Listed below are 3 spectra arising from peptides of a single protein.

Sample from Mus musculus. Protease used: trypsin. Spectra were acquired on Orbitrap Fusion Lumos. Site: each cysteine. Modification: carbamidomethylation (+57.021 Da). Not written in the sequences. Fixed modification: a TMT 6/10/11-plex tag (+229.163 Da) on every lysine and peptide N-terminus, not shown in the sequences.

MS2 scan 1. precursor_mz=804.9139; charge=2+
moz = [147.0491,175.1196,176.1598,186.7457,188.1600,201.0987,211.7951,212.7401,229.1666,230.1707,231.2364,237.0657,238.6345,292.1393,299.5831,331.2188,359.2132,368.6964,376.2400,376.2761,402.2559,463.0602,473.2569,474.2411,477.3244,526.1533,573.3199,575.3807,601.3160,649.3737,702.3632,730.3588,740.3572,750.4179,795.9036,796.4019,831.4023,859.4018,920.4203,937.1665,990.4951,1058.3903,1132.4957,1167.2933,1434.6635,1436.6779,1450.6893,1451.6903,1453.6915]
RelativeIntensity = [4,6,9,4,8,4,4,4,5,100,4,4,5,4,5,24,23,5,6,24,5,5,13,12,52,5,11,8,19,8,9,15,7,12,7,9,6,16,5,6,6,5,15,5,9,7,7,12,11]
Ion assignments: 376.2761 [y1] | 477.3244 [y2] | 649.3737 [y4] | 750.4179 [y5] | 359.2132 [b1] | 473.2569 [b2] | 601.3160 [b3] | 730.3588 [b4] | 859.4018 [b5] | 1132.4957 [b8] | 990.4951 [y7-H2O] | 331.2188 [a1] | 573.3199 [a3] | 702.3632 [a4] | 831.4023 [a5] | 795.9036 [precursor-H2O²⁺] | 796.4019 [precursor-NH3²⁺] | 230.1707 [intact tag]
Candidate: ENQEETGN[Deamidated]TK
Match confidence: almost certain
Competing matches: -

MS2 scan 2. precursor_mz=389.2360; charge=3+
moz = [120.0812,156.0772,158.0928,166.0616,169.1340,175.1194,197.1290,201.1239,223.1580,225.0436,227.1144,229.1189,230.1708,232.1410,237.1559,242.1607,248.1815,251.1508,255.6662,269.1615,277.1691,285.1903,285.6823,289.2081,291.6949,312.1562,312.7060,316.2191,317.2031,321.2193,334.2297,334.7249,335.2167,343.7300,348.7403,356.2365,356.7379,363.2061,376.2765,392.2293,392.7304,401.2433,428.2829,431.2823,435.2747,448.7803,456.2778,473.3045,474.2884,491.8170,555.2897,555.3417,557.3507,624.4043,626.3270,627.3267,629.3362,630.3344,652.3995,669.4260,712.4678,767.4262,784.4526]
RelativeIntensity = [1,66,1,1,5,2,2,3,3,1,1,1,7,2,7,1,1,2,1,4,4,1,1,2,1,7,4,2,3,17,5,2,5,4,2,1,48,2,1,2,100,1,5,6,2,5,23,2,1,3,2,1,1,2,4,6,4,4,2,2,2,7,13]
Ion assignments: 156.0772 [y1] | 269.1615 [y2] | 317.2031 [b1] | 473.3045 [b2] | 237.1559 [b2²⁺] | 285.6823 [b3²⁺] | 669.4260 [b4] | 335.2167 [b4²⁺] | 784.4526 [b5] | 392.7304 [b5²⁺] | 251.1508 [y2-H2O] | 456.2778 [b2-NH3] | 277.1691 [b3-NH3²⁺] | 652.3995 [b4-NH3] | 767.4262 [b5-NH3] | 289.2081 [a1] | 169.1340 [internal PV-CO] | 197.1290 [internal PV] | 201.1239 [internal DI-CO] | 229.1189 [internal DI] | 312.1562 [internal PVD] | 230.1708 [intact tag]
Candidate: SRPVDILH
Match confidence: almost certain
Competing matches: -

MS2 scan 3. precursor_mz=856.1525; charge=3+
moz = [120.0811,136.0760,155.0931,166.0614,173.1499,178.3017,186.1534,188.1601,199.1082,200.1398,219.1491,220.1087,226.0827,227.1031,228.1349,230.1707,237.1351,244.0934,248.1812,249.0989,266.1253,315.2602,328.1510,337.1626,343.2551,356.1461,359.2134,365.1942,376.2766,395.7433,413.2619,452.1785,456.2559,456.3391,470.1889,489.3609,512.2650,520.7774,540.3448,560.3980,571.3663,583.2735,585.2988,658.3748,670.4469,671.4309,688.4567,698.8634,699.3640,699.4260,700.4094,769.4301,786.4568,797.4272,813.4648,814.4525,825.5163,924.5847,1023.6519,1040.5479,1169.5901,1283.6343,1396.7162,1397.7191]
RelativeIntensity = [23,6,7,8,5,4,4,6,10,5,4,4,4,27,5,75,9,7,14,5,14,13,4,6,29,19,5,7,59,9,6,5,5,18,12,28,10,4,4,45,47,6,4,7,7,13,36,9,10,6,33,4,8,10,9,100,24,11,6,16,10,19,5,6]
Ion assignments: 376.2766 [y1] | 489.3609 [y2] | 560.3980 [y3] | 688.4567 [y4] | 825.5163 [y5] | 413.2619 [y5²⁺] | 924.5847 [y6] | 1023.6519 [y7] | 699.4260 [y10²⁺] | 343.2551 [b1] | 456.3391 [b2] | 571.3663 [b3] | 700.4094 [b4] | 814.4525 [b5] | 1040.5479 [b7] | 1169.5901 [b8] | 1283.6343 [b9] | 1396.7162 [b10] | 670.4469 [y4-H2O] | 671.4309 [y4-NH3] | 797.4272 [b5-NH3] | 315.2602 [a1] | 786.4568 [a5] | 199.1082 [internal PE-CO] | 200.1398 [internal NL-CO] | 226.0827 [internal EN-H2O] | 227.1031 [internal PE] | 228.1349 [internal NL] | 237.1351 [internal VH] | 244.0934 [internal EN] | 266.1253 [internal HQ] | 337.1626 [internal HQA] | 356.1461 [internal PEE] | 365.1942 [internal VHQ] | 470.1889 [internal ENPE] | 583.2735 [internal PEENL] | 120.0811 [F immonium] | 230.1707 [intact tag] | 1397.7191 [b10 13C]
Candidate: ILN[Deamidated]ENPEENLFVVHQAIK
Match confidence: almost certain
Competing matches: -

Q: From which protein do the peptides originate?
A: Ermin (Ermn, Q5EBJ4).

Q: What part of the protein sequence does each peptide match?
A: ENQEETGNTK (56-65), ILNENPEENLFVVHQAIK (78-95), SRPVDILH (158-165).

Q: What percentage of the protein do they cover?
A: 36 of 281 residues; coverage 13%.